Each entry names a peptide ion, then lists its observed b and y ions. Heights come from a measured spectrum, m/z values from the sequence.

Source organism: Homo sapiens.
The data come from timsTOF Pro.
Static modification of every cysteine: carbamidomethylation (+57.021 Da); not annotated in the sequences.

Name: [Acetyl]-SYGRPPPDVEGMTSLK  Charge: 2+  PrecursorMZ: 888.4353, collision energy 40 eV
m/z 347.229 I 155 [y(3)+]
m/z 448.277 I 542 [y(4)+]
m/z 506.236 I 1000 [b(4)+]
m/z 579.317 I 500 [y(5)+]
m/z 603.289 I 556 [b(5)+]
m/z 636.339 I 500 [y(6)+]
m/z 700.341 I 296 [b(6)+]
m/z 765.381 I 493 [y(7)+]
m/z 864.450 I 423 [y(8)+]
m/z 912.421 I 535 [b(8)+]
m/z 979.477 I 260 [y(9)+]
m/z 1011.489 I 275 [b(9)+]
m/z 1076.529 I 605 [y(10)+]
m/z 1140.532 I 296 [b(10)+]
m/z 1197.553 I 134 [b(11)+]
m/z 1270.635 I 591 [y(12)+]
m/z 1516.674 I 345 [b(14)+]
m/z 1629.758 I 768 [b(15)+]

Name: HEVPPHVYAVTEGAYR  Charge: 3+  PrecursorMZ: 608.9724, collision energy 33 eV
m/z 267.109 I 623 [b(2)+]
m/z 349.174 I 1000 [b(6)++]
m/z 366.177 I 692 [b(3)+]
m/z 398.709 I 773 [b(7)++]
m/z 463.230 I 660 [b(4)+]
m/z 466.241 I 736 [y(4)+]
m/z 480.240 I 836 [b(8)++]
m/z 515.759 I 817 [b(9)++]
m/z 560.283 I 642 [b(5)+]
m/z 595.283 I 453 [y(5)+]
m/z 633.317 I 723 [y(11)++]
m/z 696.331 I 440 [y(6)+]
m/z 697.342 I 245 [b(6)+]
m/z 730.370 I 654 [y(13)++]
m/z 779.904 I 333 [y(14)++]
m/z 795.400 I 535 [y(7)+]
m/z 796.410 I 264 [b(7)+]
m/z 866.437 I 384 [y(8)+]
m/z 959.473 I 377 [b(8)+]
m/z 1029.500 I 289 [y(9)+]
m/z 1030.510 I 585 [b(9)+]
m/z 1128.568 I 623 [y(10)+]
m/z 1129.579 I 176 [b(10)+]
m/z 1265.627 I 151 [y(11)+]
m/z 1362.680 I 239 [y(12)+]

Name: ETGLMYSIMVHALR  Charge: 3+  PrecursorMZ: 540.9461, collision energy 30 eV
m/z 463.766 I 1000 [y(8)++]
m/z 496.299 I 828 [y(4)+]
m/z 595.367 I 787 [y(5)+]
m/z 610.818 I 836 [y(10)++]
m/z 695.870 I 910 [y(12)++]
m/z 726.408 I 787 [y(6)+]
m/z 839.492 I 647 [y(7)+]
m/z 926.524 I 713 [y(8)+]
m/z 1089.587 I 484 [y(9)+]

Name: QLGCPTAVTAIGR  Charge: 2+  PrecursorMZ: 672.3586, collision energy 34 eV
m/z 299.171 I 908 [b(3)+]
m/z 517.309 I 428 [y(5)+]
m/z 616.378 I 449 [y(6)+]
m/z 657.302 I 306 [b(6)+]
m/z 687.415 I 326 [y(7)+]
m/z 788.462 I 357 [y(8)+]
m/z 885.515 I 1000 [y(9)+]
m/z 1045.546 I 689 [y(10)+]
m/z 1102.567 I 428 [y(11)+]
m/z 1215.651 I 153 [y(12)+]

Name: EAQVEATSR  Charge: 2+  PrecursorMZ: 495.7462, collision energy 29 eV
m/z 329.146 I 383 [b(3)+]
m/z 363.199 I 306 [y(3)+]
m/z 434.236 I 238 [y(4)+]
m/z 563.278 I 536 [y(5)+]
m/z 662.347 I 1000 [y(6)+]
m/z 790.405 I 214 [y(7)+]

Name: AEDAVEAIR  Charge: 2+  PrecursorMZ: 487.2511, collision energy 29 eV
m/z 316.114 I 325 [b(3)+]
m/z 486.219 I 254 [b(5)+]
m/z 488.283 I 695 [y(4)+]
m/z 587.351 I 322 [y(5)+]
m/z 658.388 I 427 [y(6)+]
m/z 773.415 I 1000 [y(7)+]
m/z 902.458 I 102 [y(8)+]

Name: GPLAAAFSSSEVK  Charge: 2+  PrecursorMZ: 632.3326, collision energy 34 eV
m/z 549.288 I 802 [y(5)+]
m/z 636.320 I 1000 [y(6)+]
m/z 783.388 I 762 [y(7)+]
m/z 854.425 I 673 [y(8)+]
m/z 925.463 I 673 [y(9)+]
m/z 996.500 I 515 [y(10)+]

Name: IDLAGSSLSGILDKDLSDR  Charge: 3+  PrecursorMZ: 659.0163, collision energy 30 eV
m/z 342.202 I 300 [b(3)+]
m/z 413.239 I 285 [b(4)+]
m/z 470.261 I 297 [b(5)+]
m/z 490.262 I 319 [y(4)+]
m/z 566.304 I 388 [y(10)++]
m/z 605.289 I 300 [y(5)+]
m/z 609.820 I 319 [y(11)++]
m/z 666.362 I 452 [y(12)++]
m/z 709.878 I 772 [y(13)++]
m/z 733.384 I 213 [y(6)+]
m/z 753.394 I 293 [y(14)++]
m/z 757.409 I 205 [b(8)+]
m/z 781.905 I 559 [y(15)++]
m/z 817.423 I 1000 [y(16)++]
m/z 844.441 I 418 [b(9)+]
m/z 848.411 I 426 [y(7)+]
m/z 873.965 I 338 [y(17)++]
m/z 931.479 I 327 [y(18)++]
m/z 961.495 I 61 [y(8)+]
m/z 1074.579 I 217 [y(9)+]
m/z 1131.600 I 297 [y(10)+]
m/z 1218.632 I 308 [y(11)+]

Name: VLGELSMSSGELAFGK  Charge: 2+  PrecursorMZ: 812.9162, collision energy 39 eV
m/z 270.181 I 218 [b(3)+]
m/z 351.203 I 712 [y(3)+]
m/z 399.224 I 569 [b(4)+]
m/z 422.240 I 712 [y(4)+]
m/z 512.308 I 598 [b(5)+]
m/z 535.324 I 805 [y(5)+]
m/z 599.340 I 408 [b(6)+]
m/z 664.366 I 535 [y(6)+]
m/z 721.388 I 351 [y(7)+]
m/z 730.380 I 529 [b(7)+]
m/z 808.420 I 592 [y(8)+]
m/z 817.412 I 276 [b(8)+]
m/z 895.452 I 1000 [y(9)+]
m/z 961.466 I 351 [b(10)+]
m/z 1026.492 I 655 [y(10)+]
m/z 1113.525 I 988 [y(11)+]
m/z 1203.593 I 121 [b(12)+]
m/z 1226.609 I 638 [y(12)+]
m/z 1274.630 I 437 [b(13)+]
m/z 1355.651 I 253 [y(13)+]
m/z 1412.673 I 512 [y(14)+]

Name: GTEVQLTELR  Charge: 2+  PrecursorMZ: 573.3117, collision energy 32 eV
m/z 288.119 I 134 [b(3)+]
m/z 288.203 I 115 [y(2)+]
m/z 387.187 I 77 [b(4)+]
m/z 417.246 I 132 [y(3)+]
m/z 515.246 I 89 [b(5)+]
m/z 518.293 I 419 [y(4)+]
m/z 628.330 I 35 [b(6)+]
m/z 631.377 I 657 [y(5)+]
m/z 759.436 I 1000 [y(6)+]
m/z 858.504 I 321 [y(7)+]
m/z 971.504 I 25 [b(9)+]
m/z 987.547 I 117 [y(8)+]